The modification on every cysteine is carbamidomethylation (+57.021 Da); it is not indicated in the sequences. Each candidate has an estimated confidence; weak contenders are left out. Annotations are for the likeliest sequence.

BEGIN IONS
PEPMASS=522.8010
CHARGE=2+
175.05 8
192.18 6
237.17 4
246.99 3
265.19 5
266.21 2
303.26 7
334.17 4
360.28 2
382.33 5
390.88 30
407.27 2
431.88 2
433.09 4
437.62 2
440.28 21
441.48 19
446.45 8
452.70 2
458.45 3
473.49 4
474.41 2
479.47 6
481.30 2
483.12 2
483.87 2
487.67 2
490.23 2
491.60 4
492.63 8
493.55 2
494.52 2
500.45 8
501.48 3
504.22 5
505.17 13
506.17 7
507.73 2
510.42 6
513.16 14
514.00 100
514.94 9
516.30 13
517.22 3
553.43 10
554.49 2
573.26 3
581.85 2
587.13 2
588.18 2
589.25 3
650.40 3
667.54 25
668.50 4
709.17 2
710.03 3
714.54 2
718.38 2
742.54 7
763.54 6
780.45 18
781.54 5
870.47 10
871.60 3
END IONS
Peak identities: y_1 175.05; y_2 303.26; y_3 440.28; y_4 553.43; b_6 742.54; b_7 870.47; a_6 714.54; prec-H2O^2+ 514.00; y_4 isotope 554.49; b_7 isotope 871.60
Sequence: SK[+15.9949]FIIHQR
Confidence: 0.50
Not ruled out: SK[+15.9949]FILHQR (0.50)
I/L variants: identical fragment masses.
Precursor neutral mass: 1043.587 Da

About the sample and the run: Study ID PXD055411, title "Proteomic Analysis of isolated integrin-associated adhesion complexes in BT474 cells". Species of origin: Homo sapiens. Conditions of this sample: strain: BT474; material: isolated integrin-associated adhesion complexes. The measurements were made on LTQ FT. Low-resolution MS/MS; allow 0.5 m/z on fragment masses.